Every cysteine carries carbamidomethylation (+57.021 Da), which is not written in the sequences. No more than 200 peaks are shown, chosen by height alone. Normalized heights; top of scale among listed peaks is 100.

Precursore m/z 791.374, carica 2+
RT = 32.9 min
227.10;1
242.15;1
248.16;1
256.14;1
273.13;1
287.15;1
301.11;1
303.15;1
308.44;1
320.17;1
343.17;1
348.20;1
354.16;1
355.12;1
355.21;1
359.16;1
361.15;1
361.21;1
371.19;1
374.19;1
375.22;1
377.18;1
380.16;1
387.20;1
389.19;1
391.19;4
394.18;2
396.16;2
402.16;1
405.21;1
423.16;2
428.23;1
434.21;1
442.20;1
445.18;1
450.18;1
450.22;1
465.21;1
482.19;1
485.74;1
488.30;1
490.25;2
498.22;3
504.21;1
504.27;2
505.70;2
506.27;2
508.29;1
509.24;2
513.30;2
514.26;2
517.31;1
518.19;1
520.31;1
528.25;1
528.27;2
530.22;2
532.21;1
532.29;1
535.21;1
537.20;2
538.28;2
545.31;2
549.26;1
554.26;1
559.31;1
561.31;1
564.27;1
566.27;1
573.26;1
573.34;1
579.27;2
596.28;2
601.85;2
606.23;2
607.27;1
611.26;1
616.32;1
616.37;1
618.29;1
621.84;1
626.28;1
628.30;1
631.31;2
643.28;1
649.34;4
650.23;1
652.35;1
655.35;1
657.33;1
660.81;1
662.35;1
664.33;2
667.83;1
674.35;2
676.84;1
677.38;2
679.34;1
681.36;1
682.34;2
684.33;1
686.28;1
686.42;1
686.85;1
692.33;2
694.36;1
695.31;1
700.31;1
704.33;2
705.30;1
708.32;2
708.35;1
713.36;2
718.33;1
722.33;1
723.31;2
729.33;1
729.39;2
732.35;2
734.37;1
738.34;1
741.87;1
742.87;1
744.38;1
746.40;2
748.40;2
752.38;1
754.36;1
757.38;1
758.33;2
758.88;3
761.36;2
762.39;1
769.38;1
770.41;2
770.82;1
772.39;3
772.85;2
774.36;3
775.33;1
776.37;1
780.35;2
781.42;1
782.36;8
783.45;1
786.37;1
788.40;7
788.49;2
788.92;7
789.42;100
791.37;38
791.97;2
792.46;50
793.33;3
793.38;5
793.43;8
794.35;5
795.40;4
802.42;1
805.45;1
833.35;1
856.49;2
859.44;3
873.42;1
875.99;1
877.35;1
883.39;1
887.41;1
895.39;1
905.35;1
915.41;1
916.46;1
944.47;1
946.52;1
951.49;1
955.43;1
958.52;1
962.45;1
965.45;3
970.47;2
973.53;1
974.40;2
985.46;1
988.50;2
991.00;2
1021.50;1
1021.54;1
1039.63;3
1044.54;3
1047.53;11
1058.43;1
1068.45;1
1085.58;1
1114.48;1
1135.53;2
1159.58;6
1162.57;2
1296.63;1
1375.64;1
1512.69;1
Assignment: [+42.0106]-DQHNSVAHFLESR (0.40)
Observed mass: 1580.733 Da
Peak annotations:
m/z 391.19: y(3)
m/z 423.16: b(3)
m/z 504.27: y(4)
m/z 537.20: b(4)
m/z 596.28: b(10)^2+
m/z 606.23: b(5)-H2O
m/z 660.81: b(11)^2+
m/z 695.31: b(12)-H2O^2+
m/z 704.33: b(12)^2+
m/z 705.30: b(6)-H2O
m/z 723.31: b(6)
m/z 782.36: p-H2O^2+
m/z 788.40: y(6)
m/z 791.37: p^2+
m/z 794.35: b(7)
m/z 859.44: y(7)
m/z 958.52: y(8)
m/z 1159.58: y(10)
m/z 1296.63: y(11)

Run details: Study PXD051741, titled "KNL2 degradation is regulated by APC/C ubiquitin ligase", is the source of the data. The sample comes from Arabidopsis thaliana. Sample conditions: extract: IgG bead affinity purification, in-gel tryptic digest. Enzyme: trypsin. MS used: maXis.